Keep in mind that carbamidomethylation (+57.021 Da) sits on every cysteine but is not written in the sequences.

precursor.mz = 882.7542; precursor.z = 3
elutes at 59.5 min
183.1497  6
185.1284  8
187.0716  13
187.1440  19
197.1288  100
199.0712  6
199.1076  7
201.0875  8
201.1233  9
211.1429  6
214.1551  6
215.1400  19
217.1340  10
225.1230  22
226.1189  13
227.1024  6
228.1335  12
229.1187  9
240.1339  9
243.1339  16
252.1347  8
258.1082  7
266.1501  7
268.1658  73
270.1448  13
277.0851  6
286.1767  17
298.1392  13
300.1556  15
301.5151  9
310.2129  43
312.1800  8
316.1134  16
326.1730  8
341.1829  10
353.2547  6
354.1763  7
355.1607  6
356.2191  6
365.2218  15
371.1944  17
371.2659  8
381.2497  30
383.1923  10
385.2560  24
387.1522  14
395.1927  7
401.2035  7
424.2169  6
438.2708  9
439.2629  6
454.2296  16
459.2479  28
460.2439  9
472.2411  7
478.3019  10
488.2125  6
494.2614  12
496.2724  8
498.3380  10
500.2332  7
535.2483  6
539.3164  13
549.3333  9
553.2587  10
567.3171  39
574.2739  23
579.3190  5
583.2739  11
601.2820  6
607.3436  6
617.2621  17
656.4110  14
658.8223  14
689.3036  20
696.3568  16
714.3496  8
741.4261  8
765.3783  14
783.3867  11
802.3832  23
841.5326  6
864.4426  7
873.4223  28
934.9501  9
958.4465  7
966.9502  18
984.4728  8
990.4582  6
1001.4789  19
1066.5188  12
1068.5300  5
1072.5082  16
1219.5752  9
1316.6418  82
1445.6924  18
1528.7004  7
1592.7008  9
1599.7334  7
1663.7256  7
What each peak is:
185.13 → internal AI
187.07 → internal DA
187.14 → a2
197.13 → b2-H2O
199.11 → internal PT
201.09 → internal AE
201.12 → internal ID-CO
215.14 → b2
227.10 → internal EP
229.12 → internal ID
252.13 → internal PTA-H2O
268.17 → b3-H2O
270.14 → internal PTA
277.09 → internal M[+15.9949]E
286.18 → b3
298.14 → internal AEP
300.16 → internal AID
312.18 → y2
316.11 → internal DAE
341.18 → internal PTAA
371.19 → internal AIDA
381.25 → b4-H2O
401.20 → internal TAID
459.25 → y3
496.27 → b5-H2O
567.32 → b6-H2O
574.27 → y4
601.28 → y10-H2O++
617.26 → internal PTAAM[+15.9949]E
658.82 → y11++
689.30 → y5
696.36 → b7-H2O
714.35 → y12-H2O++
802.38 → y6
873.42 → y7
934.95 → y17-CH4SO++
958.45 → y17-NH3++
966.95 → y17++
1001.48 → y8
1072.51 → y9
1219.58 → y10
1316.64 → y11
1445.69 → y12
1592.70 → y13
Peptide candidates:
1) LTAIDAEPTAAM[+15.9949]EPFAQALDDFHR 99%
Modified residues: oxidation on M12 | Molecular formula: C116H176N30O39S | Precursor error: -0.9 ppm | Matched intensity: 61% | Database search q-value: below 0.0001 | Source protein: Ferritin-like domain-containing protein (OGH68_24130, A0ABY6IB73) | Taxon: Streptomyces peucetius | Measured neutral mass: 2645.241 Da | Stretches of unproven order: L1-T2, I4-E7, P8-A11, H23-R24

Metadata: The sample derives from Streptomyces peucetius subsp. caesius. Proteolytic enzyme: trypsin. Measured on Q Exactive HF (HCD).